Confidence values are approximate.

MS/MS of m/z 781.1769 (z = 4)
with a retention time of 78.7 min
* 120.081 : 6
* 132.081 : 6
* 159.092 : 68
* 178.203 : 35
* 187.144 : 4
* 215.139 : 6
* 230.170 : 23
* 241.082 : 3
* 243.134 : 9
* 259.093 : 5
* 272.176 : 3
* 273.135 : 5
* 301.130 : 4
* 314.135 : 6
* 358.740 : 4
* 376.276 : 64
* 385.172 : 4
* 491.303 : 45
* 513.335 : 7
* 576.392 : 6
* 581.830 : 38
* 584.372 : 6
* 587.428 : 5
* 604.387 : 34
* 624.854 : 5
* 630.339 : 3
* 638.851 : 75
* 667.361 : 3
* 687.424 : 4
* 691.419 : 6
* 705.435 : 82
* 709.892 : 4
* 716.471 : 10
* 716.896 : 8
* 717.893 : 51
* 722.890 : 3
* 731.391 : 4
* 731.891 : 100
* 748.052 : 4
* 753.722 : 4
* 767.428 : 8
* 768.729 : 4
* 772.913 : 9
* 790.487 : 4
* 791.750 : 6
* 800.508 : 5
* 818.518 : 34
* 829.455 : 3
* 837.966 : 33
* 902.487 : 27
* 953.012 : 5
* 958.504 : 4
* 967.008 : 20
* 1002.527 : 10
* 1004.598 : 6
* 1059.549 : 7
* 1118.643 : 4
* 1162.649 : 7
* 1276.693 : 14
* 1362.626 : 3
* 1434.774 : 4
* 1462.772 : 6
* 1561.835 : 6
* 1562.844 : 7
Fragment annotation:
- 376.276: y1 +K[+229.1629]
- 491.303: y2 +D
- 604.387: y3 +L
- 705.435: y4 +T
- 818.518: y5 +L
- 1004.598: y6 +W
- 1118.643: y7 +N
- 587.428: b1 +[+229.1629]-K[+229.1629]
- 716.471: b2 +E
- 358.740: b2++
- 1162.649: b6
- 581.830: b6++
- 1276.693: b7 +N
- 638.851: b7++
- 1462.772: b8 +W
- 731.891: b8++
- 1561.835: b9 +V
- 837.966: b10++ +I
- 902.487: b11++ +E
- 967.008: b12++ +E
- 1002.527: b13++ +A
- 1059.549: b14++ +N
- 687.424: y4-H2O
- 800.508: y5-H2O
- 630.339: b7-NH3++
- 722.890: b8-H2O++
- 772.913: b9-NH3++
- 829.455: b10-NH3++
- 958.504: b12-NH3++
- 1434.774: a8
- 187.144: internal-LT-CO
- 215.139: internal-LT
- 241.082: internal-EE-H2O
- 243.134: internal-IE
- 259.093: internal-EE
- 273.135: internal-NW-CO
- 301.130: internal-NW
- 314.135: internal-EPS
- 120.081: imm F
- 159.092: imm W
- 230.170: whole tag
- 1562.844: b9 13C
Best candidate: [+229.1629]-K[+229.1629]EPSFDNWVIEEANWLTLDK[+229.1629] (confidence 0.99)
Calculated monoisotopic mass: 3120.6740 Da; Precursor error: +1.4 ppm; Share of listed intensity explained: 82%; Cleavages seen: 16 of 19; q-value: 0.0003; Protein match: Glycine N-methyltransferase (Gnmt, Q9QXF8); Location: 104-123; Organism: Mus musculus; Order not shown by the fragments: P3-D6

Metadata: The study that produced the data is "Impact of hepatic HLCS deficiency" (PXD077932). The sample derives from Mus musculus. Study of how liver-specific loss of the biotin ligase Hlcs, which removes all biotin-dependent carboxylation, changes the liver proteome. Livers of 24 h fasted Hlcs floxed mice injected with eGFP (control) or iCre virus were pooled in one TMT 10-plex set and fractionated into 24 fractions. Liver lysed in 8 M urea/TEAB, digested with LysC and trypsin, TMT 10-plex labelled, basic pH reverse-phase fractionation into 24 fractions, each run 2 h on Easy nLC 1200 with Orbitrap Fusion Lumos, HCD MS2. Sample conditions: run type: fraction series; material: liver; genotype: Hlcs floxed; time: 24 h fasted; tmt mix: eGFP-injected control and iCre-injected Hlcs liver knockout; fraction: 8. Digestion was done with trypsin. Spectra from Orbitrap Fusion Lumos, fragmentation method HCD.